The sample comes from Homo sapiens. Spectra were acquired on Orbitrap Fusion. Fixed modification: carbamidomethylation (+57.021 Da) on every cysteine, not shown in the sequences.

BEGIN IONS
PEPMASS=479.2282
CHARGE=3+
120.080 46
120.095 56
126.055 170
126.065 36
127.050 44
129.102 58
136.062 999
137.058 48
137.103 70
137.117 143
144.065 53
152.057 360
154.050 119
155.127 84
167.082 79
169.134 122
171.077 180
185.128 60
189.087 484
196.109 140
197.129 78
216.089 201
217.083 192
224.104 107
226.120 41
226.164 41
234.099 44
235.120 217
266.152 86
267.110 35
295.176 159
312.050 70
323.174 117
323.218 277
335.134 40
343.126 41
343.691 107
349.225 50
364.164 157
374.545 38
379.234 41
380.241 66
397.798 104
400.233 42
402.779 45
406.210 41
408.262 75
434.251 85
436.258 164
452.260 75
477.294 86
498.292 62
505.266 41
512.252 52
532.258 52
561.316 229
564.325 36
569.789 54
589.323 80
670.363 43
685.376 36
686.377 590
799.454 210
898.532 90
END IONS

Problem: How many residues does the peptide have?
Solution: Length: 13 residues.

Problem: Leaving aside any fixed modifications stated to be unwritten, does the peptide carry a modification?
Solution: Yes, the peptide is modified: phosphorylation on S4 and a heavy SILAC label on K13.

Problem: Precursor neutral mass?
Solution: The calculation (m/z − 1.00728) × 3 returns 1434.663 Da.

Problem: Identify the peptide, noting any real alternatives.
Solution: SEGS[+79.9663]PVLPHEPAK[+8.0142]
Match confidence: almost certain
Competing matches: none

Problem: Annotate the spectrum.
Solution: y6 686.38 | a2 189.09 | y3 323.22 | y11-H3PO4^2 561.32 | y7 799.45 | b2 217.08 | int(PHE) 364.16 | y1-H2O 137.12 | y6^2 343.69 | y8 898.53 | y4-H2O 434.25 | y1 155.13 | y5 589.32 | y4 452.26 | y9^2 498.29 | int(PHEPA) 532.26 | y7^2 400.23 | y2 226.16 | b4-H3PO4 343.13

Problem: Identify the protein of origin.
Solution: TRAF2 and NCK-interacting protein kinase (TNIK, Q9UKE5), residues 766 to 778.